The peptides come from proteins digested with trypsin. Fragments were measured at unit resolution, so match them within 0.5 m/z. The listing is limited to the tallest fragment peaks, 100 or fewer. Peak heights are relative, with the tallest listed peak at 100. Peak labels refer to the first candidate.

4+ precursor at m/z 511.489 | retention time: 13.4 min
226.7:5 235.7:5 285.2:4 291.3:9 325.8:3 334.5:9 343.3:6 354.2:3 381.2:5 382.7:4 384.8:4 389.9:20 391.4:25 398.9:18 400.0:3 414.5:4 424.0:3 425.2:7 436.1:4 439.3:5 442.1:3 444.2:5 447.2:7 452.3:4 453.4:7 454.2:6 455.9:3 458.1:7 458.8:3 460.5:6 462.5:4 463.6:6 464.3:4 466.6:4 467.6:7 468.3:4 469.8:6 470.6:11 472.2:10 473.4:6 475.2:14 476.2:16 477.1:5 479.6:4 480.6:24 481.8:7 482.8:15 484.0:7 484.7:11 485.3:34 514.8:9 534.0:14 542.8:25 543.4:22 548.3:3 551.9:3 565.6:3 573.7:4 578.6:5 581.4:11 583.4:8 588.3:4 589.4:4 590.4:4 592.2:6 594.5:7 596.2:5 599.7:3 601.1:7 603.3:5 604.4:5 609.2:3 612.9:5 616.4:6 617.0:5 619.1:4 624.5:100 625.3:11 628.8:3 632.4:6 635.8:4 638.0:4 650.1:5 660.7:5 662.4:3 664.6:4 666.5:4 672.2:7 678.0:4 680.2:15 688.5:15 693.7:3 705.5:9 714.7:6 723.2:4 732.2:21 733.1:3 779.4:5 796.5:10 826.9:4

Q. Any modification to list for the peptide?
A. No, none to report.

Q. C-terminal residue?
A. Arginine (R).

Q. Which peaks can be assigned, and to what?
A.
ion	m/z
y10²⁺	624.5
y9²⁺	542.8
y6²⁺	391.4
b8²⁺	480.6
y12²⁺	732.2
b7²⁺	398.9
b12²⁺	680.2
y11²⁺	688.5
b5	581.4
y13²⁺ or b7	796.5
b9-H2O²⁺	514.8
b5²⁺	291.3
b3	381.2

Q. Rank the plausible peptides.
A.
1) SRHAESQYSSEPDRTHR: near certain, 99%

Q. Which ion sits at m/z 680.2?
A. m/z 680.2 is identified as b12²⁺, representing the first 12 residues (SRHAESQYSSEP), charge 2+.

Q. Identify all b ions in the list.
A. b3, b5, b7, b8 and b12.